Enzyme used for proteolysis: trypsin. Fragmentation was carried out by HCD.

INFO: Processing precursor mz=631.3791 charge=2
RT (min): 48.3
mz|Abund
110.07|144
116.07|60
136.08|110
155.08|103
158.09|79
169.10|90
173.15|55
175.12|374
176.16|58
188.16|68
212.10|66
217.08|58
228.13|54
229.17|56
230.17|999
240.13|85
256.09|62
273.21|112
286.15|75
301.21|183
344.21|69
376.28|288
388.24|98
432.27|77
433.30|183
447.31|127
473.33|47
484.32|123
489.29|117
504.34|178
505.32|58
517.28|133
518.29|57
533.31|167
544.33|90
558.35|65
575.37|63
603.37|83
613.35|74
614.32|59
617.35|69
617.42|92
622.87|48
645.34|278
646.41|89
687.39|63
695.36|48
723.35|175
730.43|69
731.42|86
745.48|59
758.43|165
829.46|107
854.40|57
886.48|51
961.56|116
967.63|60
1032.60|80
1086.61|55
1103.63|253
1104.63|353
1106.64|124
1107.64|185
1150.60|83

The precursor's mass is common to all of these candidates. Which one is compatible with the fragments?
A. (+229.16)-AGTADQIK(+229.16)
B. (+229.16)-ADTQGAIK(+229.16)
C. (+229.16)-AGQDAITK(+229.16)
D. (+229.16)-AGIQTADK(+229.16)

Best fit: B

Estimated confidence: good
Explained peaks: y1 = 376.28; y4 = 617.42; y5 = 745.48; y7 = 961.56; b1 = 301.21; b3 = 517.28; b4 = 645.34; b7 = 886.48; a1 = 273.21; a2 = 388.24; a3 = 489.29; a4 = 617.35; precursor-NH3++ = 622.87; whole tag = 230.17